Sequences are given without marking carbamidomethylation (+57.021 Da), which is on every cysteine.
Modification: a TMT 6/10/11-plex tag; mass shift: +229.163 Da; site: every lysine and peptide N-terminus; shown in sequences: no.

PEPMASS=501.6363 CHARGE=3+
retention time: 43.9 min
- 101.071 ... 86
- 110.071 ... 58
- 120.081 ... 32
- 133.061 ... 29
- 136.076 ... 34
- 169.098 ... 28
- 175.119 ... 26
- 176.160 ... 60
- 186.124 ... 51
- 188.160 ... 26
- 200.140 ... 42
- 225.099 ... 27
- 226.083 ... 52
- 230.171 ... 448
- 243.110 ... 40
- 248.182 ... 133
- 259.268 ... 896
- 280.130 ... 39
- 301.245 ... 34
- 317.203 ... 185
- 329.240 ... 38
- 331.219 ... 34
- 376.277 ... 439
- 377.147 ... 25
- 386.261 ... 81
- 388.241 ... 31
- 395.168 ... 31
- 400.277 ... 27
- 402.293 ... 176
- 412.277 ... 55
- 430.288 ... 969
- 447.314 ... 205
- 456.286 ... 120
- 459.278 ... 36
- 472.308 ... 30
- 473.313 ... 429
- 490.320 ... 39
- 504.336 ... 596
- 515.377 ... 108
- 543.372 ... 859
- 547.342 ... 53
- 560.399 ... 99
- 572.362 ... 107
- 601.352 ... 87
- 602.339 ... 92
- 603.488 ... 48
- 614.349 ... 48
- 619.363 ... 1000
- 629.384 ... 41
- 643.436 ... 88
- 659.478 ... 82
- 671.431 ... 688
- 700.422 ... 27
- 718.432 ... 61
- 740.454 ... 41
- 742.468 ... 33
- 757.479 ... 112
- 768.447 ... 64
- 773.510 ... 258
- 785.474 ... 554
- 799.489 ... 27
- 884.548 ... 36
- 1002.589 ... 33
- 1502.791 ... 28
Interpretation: SIIQNVN(deam)GAK - near certain
PTMs: deamidation on N7
Calculated monoisotopic mass: 1501.8870 Da
Explained intensity: 67%
Backbone bonds with an ion: 9 of 9
Protein's organism: Bacillus subtilis
Residues whose order the peaks leave open: none
Explained peaks: y_1 (376.277) | y_2 (447.314) | y_3 (504.336) | y_4 (619.363) | y_5 (718.432) | b_1 (317.203) | b_2 (430.288) | b_3 (543.372) | b_4 (671.431) | b_5 (785.474) | b_6 (884.548) | y_4-18 (601.352) | y_4-17 (602.339) | b_2-18 (412.277) | b_5-17 (768.447) | a_2 (402.293) | a_3 (515.377) | a_4 (643.436) | a_5 (757.479) | QN internal (243.110) | imm Q (101.071) | intact tag (230.171)

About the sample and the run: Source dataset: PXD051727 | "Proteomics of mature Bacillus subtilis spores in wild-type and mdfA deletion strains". Organism of origin: Bacillus subtilis PY79. Recorded for this sample: strain: PY79; material: mature spores; extract: high pH reversed-phase peptide fraction; fraction: 4. Enzyme used for proteolysis: trypsin. Mass spectrometer used: Orbitrap Fusion.